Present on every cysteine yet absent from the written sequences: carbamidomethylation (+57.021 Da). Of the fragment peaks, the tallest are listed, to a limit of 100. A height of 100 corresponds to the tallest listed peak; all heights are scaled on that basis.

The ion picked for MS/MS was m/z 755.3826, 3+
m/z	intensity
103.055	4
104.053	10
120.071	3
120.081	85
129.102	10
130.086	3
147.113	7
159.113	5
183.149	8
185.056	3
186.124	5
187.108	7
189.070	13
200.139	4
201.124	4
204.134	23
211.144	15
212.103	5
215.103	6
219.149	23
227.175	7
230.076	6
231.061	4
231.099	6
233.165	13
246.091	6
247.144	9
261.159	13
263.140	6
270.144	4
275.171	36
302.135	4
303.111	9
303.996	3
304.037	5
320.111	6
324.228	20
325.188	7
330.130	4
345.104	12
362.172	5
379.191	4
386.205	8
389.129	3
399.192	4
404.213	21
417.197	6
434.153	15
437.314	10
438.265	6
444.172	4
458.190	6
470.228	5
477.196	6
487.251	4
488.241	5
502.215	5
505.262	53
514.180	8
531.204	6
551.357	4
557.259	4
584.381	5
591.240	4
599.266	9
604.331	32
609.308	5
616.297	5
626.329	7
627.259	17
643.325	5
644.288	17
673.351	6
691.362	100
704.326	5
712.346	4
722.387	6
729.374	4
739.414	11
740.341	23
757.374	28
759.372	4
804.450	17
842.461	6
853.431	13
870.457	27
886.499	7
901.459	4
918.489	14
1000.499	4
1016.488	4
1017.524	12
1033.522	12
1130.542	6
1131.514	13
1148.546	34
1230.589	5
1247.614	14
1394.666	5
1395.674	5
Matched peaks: y1 +K at 147.11; y2 +G at 204.13; y3 +A at 275.17; y4 +E at 404.21; y5 +T at 505.26; y6 +V at 604.33; y7 +S at 691.36; y8 +L at 804.45; y9 +N at 918.49; y10 +D at 1033.52; y11 +D at 1148.55; y12 +V at 1247.61; b2 +MG at 189.07; b3 +M at 320.11; b4 +N at 434.15; b5 +P at 531.20; b6 +L at 644.29; b7 +L at 757.37; b8 +L at 870.46; b9 +F at 1017.52; y1-H2O at 129.10; y1-NH3 at 130.09; y2-H2O at 186.12; y2-NH3 at 187.11; y4-H2O at 386.21; y5-H2O at 487.25; y7-H2O at 673.35; y9-NH3 at 901.46; y10-NH3 at 1016.49; y11-H2O at 1130.54; y11-NH3 at 1131.51; y12-NH3 at 1230.59; b5-NH3 at 514.18; b6-NH3 at 627.26; b7-NH3 at 740.34; b8-NH3 at 853.43; b9-NH3 at 1000.50; a6 at 616.30; a7 at 729.37; a8 at 842.46; internal PL-CO at 183.15; internal LS at 201.12; internal PL at 211.14; internal NP at 212.10; internal VD at 215.10; internal FV-CO at 219.15; internal LL at 227.18; internal DN at 230.08; internal DD at 231.06; internal TE at 231.10; internal LF-CO at 233.17; internal MN at 246.09; internal FV at 247.14; internal LF at 261.16; internal TEA at 302.14; internal GMN at 303.11; internal PLL at 324.23; internal NPL at 325.19; internal VDD at 330.13; internal DDN at 345.10; internal FVD at 362.17; internal SVTE at 417.20; internal PLLL at 437.31; internal VDDN at 444.17; internal DDNL at 458.19; internal FVDD at 477.20; internal PLLLF at 584.38; immonium M at 104.05; immonium F at 120.08
Potential peptides:
#1 MGMNPLLLFVDDNLSVTEAGK, almost certain
Mods: none
Formula: C99H162N24O32S2
Matched intensity: 86%
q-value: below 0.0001

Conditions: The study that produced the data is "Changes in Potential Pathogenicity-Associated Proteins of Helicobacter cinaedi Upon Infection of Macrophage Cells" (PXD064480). The sample derives from Helicobacter cinaedi CCUG 18818 = ATCC BAA-847. Conditions of this sample: strain: ATCC BAA-847. Digestion protease: trypsin. The mass spectrometer used for acquisition was Q Exactive HF.